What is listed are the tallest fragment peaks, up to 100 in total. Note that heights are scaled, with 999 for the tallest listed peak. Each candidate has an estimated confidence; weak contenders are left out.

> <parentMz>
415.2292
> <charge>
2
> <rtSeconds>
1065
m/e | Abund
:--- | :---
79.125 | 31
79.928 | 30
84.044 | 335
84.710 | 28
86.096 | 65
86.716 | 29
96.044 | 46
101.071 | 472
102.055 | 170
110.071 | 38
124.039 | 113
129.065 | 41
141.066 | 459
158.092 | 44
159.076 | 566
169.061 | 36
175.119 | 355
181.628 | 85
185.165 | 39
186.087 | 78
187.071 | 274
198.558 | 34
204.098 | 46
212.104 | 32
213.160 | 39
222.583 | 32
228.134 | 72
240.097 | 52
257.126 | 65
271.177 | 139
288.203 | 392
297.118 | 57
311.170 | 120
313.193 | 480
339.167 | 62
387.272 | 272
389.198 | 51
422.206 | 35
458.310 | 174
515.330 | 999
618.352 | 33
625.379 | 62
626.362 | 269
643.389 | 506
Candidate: GEQGAVIR
Estimated confidence: secure
PTMs: none; Elemental formula: C34H60N12O12; Share of listed intensity explained: 74%
Matched peaks:
  515.330 y5
  159.076 a2
  643.389 y6
  101.071 imm(Q)
  288.203 y2
  175.119 y1
  84.044 imm(E-H2O)
  187.071 b2
  387.272 y3
  626.362 y6-NH3
  458.310 y4
  102.055 imm(E)
  271.177 y2-NH3
  186.087 int QG
  228.134 int GAV
  257.126 int QGA
  86.096 imm(L/I)
  297.118 b3-H2O
  158.092 y1-NH3
  129.065 int GA
  213.160 int VI
  185.165 int VI-CO
  169.061 b2-H2O

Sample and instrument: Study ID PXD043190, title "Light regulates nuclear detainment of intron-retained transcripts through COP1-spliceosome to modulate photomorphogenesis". The sample analysed here came from Arabidopsis thaliana. Conditions of this sample: genotype: DCS2 overexpression (YFP tag); treatment: immunoprecipitation bait DCS2 (YFP tag). The protease here was trypsin. Instrument: Orbitrap Fusion; fragmentation: HCD.